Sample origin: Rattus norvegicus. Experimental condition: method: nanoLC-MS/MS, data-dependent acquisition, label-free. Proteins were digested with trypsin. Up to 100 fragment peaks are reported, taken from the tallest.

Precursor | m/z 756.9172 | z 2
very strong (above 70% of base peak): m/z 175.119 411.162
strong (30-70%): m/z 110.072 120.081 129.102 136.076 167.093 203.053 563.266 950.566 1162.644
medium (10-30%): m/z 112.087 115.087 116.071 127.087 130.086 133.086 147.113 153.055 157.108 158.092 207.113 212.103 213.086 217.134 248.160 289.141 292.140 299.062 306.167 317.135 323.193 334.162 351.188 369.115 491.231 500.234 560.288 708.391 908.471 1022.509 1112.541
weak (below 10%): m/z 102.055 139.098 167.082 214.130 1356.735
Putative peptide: RH[Carbamidomethyl]PDYSVSLLLR, probability 70%; alternatively [Carbamidomethyl]-RHPDYSVSLLLR, probability 20%
Protein match: Albumin (Alb, P02770) | Residues: 361-372 | Organism: Rattus norvegicus
Fragment ions, taking the likeliest candidate: 110.072 H immonium, 112.087 R-NH3 immonium, 136.076 Y immonium, 157.108 y1-H2O, 158.092 y1-NH3, 175.119 y1, 323.193 a2, 334.162 b2-NH3, 351.188 b2, 491.231 b8-H2O^2, 500.234 b8^2, 563.266 b4, 950.566 y8, 1112.541 b9, 1162.644 y10, 1356.735 y11